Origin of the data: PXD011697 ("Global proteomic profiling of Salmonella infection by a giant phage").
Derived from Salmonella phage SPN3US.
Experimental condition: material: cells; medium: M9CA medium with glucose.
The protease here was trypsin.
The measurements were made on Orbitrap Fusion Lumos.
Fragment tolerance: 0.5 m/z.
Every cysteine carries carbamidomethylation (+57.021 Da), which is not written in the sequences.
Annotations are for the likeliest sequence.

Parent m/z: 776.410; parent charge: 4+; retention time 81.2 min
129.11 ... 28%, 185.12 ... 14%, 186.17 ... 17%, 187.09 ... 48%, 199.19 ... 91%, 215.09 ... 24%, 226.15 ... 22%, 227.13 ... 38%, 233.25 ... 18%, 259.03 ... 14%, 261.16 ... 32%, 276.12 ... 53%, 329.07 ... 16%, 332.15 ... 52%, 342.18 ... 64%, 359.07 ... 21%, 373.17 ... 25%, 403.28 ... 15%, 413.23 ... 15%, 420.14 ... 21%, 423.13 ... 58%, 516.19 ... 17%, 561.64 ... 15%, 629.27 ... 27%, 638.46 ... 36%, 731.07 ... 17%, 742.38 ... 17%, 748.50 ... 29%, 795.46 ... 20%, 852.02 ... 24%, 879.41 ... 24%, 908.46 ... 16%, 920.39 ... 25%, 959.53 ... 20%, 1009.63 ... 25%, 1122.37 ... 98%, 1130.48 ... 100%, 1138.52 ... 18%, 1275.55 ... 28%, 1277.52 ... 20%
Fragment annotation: 276.12 -> y2 +TR | 373.17 -> y3 +P | 187.09 -> y3 2+ | 516.19 -> y4 +E(me) | 629.27 -> y5 +L | 742.38 -> y6 +L | 879.41 -> y7 +H | 1275.55 -> y11 | 638.46 -> y11 2+ | 731.07 -> y13 2+ +GK | 795.46 -> y14 2+ +E | 852.02 -> y15 2+ +L | 908.46 -> y16 2+ +L | 1009.63 -> y18 2+ +TT | 1122.37 -> y20 2+ +PQ | 227.13 -> b2 +II | 342.18 -> b3 +D | 423.13 -> b4-H2O | 199.19 -> a2 | 413.23 -> a4 | 259.03 -> y2-NH3 or y4 2+ | 748.50 -> b14-H2O 2+ or y20 3+ | 959.53 -> y17 2+ or y26 3+
Interpretation: IIDVSGCDPQTTLLEGKPLADHLLE(me)PTR (fairly high)
Modifications: methylation on E25
Formula: C135H224N36O45S
Intensity explained: 64%
Backbone bonds with an ion: 15 of 27
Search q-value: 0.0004
Measured neutral mass: 3101.611 Da